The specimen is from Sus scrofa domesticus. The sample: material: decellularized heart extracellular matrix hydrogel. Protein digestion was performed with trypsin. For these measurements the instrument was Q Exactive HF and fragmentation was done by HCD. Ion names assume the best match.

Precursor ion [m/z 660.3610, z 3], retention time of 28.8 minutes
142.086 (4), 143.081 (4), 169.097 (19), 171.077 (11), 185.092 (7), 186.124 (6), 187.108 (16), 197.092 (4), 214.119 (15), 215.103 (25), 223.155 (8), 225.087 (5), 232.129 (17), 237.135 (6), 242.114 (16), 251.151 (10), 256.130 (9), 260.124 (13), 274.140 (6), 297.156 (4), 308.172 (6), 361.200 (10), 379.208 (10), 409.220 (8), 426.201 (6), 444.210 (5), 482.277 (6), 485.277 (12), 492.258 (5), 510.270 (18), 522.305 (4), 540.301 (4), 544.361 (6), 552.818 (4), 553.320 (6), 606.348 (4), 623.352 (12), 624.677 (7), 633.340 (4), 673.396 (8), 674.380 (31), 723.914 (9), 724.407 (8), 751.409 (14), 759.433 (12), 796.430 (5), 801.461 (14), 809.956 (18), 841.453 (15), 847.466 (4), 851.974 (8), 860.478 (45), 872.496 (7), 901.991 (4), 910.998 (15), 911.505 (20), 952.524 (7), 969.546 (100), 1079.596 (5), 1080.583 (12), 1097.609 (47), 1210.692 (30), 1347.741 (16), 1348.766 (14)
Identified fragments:
| m/z | ion |
|---|---|
| 544.361 | y4 |
| 673.396 | y5 |
| 801.461 | y6 |
| 872.496 | y7 |
| 969.546 | y8 |
| 485.277 | y8(2+) |
| 1097.609 | y9 |
| 1210.692 | y10 |
| 1347.741 | y11 |
| 674.380 | y11(2+) |
| 723.914 | y12(2+) |
| 759.433 | y13(2+) |
| 809.956 | y14(2+) |
| 860.478 | y15(2+) |
| 910.998 | y16(2+) |
| 260.124 | b2 |
| 952.524 | y8-NH3 |
| 1079.596 | y9-H2O |
| 1080.583 | y9-NH3 |
| 540.301 | y9-H2O(2+) |
| 851.974 | y15-NH3(2+) |
| 901.991 | y16-H2O(2+) |
| 242.114 | b2-H2O |
| 444.210 | b4-H2O |
| 232.129 | a2 |
| 169.097 | PA internal |
| 223.155 | HI-CO internal |
| 237.135 | VH internal |
| 251.151 | HI internal |
| 256.130 | TTA-H2O internal |
| 274.140 | TTA internal |
| 297.156 | QPA internal |
| 308.172 | AVH internal |
| 379.208 | HIQ internal |
| 409.220 | TAVH internal |
| 426.201 | PAQE internal |
| 911.505 | y16(2+) iso1 |
Candidates, best first:
- (+57.02)-TTTTAVHIQPAQEQIRK | 80%
- none of these | 20%